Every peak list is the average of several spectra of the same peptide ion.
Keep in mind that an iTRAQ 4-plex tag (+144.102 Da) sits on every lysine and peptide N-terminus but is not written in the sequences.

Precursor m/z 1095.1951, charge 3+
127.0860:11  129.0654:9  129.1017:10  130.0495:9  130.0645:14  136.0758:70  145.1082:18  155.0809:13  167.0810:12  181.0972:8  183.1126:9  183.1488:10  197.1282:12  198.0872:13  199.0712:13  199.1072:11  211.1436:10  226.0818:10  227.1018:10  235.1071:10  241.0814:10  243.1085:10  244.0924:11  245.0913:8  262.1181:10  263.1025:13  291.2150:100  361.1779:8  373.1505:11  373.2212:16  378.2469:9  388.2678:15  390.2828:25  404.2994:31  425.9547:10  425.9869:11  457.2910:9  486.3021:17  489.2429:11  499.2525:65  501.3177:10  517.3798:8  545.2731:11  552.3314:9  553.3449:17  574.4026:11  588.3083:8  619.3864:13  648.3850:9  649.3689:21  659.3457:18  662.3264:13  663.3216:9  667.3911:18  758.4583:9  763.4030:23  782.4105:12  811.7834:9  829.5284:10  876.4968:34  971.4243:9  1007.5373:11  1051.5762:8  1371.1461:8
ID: IDLYNLMQENFEYNIDDNIDNYVK - highly likely, 90%
Modified residues: only the fixed ones; Formula: C141[13C]6H219N33[15N]2O48S; Monoisotopic mass: 3282.5634 Da; Cleavages seen: 11 of 23; Order not shown by the fragments: I1-D2, Q8-I19
Annotated peaks: 291.2150 = y1, 390.2828 = y2, 553.3449 = y3, 667.3911 = y4, 782.4105 = y5, 373.2212 = b2, 486.3021 = b3, 649.3689 = b4, 763.4030 = b5, 876.4968 = b6, 1007.5373 = b7, 136.0758 = imm. Y, 145.1082 = cleaved tag

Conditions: Taxon: Plasmodium falciparum. Tandem mass spectra were obtained by HCD.